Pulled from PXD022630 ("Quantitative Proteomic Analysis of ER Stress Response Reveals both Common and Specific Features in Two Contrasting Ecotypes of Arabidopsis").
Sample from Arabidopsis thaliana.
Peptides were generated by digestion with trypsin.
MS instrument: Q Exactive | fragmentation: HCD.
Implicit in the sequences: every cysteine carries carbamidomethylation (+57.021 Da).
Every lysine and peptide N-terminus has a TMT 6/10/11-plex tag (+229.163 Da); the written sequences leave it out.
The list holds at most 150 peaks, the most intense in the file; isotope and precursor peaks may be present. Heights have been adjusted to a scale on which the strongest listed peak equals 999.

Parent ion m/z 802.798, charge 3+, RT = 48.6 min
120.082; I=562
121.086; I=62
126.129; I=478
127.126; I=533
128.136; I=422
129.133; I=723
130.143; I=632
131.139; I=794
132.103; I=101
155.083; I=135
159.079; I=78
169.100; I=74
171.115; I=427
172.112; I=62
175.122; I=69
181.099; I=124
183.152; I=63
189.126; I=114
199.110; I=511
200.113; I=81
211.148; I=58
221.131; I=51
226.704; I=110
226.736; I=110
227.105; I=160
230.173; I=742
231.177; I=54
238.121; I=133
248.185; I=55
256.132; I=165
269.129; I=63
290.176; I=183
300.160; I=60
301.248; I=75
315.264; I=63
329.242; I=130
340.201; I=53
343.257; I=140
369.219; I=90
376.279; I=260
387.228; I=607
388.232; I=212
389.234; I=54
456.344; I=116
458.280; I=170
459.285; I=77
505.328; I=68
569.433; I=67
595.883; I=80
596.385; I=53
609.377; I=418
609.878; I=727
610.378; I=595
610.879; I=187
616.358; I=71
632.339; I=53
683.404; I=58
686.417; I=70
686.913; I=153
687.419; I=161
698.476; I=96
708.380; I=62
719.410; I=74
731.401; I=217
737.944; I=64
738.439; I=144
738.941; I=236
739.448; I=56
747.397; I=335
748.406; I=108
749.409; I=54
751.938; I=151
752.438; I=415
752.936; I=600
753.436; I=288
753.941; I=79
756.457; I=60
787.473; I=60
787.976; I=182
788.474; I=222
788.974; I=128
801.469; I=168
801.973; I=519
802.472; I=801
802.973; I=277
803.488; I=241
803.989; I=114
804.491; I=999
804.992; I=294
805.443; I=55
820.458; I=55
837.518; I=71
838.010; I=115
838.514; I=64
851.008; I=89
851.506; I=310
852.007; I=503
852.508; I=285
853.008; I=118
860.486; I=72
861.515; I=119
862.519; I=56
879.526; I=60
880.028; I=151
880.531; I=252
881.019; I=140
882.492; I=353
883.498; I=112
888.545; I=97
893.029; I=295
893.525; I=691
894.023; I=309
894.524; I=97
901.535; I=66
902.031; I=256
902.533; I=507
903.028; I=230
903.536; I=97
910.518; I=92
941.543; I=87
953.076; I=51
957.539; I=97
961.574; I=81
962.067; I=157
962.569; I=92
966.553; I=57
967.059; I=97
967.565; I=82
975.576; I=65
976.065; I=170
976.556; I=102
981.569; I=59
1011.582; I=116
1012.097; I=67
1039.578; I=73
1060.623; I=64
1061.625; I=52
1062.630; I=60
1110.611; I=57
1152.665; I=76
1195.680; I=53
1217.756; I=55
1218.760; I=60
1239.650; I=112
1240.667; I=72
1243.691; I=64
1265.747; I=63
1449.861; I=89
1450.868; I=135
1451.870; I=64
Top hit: VETGMIKPGMVVTFAPTGL
Confidence: very strong
PTMs: only the fixed ones
Formula: C104[13C]8H186N22[15N]2O29S2
Monoisotopic mass: 2405.3468 Da
Explained intensity: 34%
Bond coverage: 13 of 18
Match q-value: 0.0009
Neutral mass: 2405.372 Da
Explained peaks: immonium F 120.082, immonium F isotope 121.086, reporter 126.129, reporter 127.126, reporter 128.136, reporter 129.133, reporter 130.143, reporter 131.139, y1+ 132.103, y2-H2O+ 171.115, y2+ 189.126, tag ion 230.173, tag ion isotope 231.177, int PTG-H2O 238.121, int PTG 256.132, y3+ 290.176, a1+ 301.248, b1+ 329.242, y4-H2O+ 369.219, y4+ 387.228, y4+ isotope 388.232, y4+ 2nd isotope 389.234, b7++ 609.377, b4+ 616.358, b9++ 686.417, a5+ 719.410, b5+ 747.397, b5+ isotope 748.406, b5+ 2nd isotope 749.409, b10++ 751.938, b12++ 851.008, b6+ 860.486, b13-NH3++ 893.029, b13++ 901.535, b14-NH3++ 966.553, b14-NH3++ isotope 967.059, b14-NH3++ 2nd isotope 967.565, y18++ 1039.578, b7+ 1217.756, b7+ isotope 1218.760